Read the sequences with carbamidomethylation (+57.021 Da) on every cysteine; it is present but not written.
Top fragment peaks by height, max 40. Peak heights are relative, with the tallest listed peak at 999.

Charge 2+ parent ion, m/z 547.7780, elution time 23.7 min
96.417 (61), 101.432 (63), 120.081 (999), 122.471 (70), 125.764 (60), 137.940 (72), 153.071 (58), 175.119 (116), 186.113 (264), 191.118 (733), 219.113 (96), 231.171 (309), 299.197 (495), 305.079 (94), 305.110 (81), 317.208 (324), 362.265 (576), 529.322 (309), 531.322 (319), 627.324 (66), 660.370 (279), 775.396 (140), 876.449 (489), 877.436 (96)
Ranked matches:
* AFTDESVAVR | high, 99%
Modified residues: none | Chemical formula: C47H75N13O17 | Error: +1.0 ppm | Backbone bonds with an ion: 5 of 9 | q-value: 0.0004 | Organism: Sordaria macrospora | Neutral mass: 1093.541 Da | Stretches of unproven order: A1-F2, S6-V9
Peak labels:
y1: 175.12
y5: 531.32
y6: 660.37
y7: 775.40
y8: 876.45
b2: 219.11
a2: 191.12
Imm-F: 120.08

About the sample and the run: The sample under study is from Sordaria macrospora. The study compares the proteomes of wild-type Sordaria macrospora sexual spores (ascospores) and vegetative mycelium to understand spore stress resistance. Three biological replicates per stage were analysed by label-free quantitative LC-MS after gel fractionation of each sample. Sample conditions: genotype: wild type; medium: SWG medium. The proteins were cleaved with trypsin. Acquisition details: instrument Q Exactive HF, fragmentation HCD.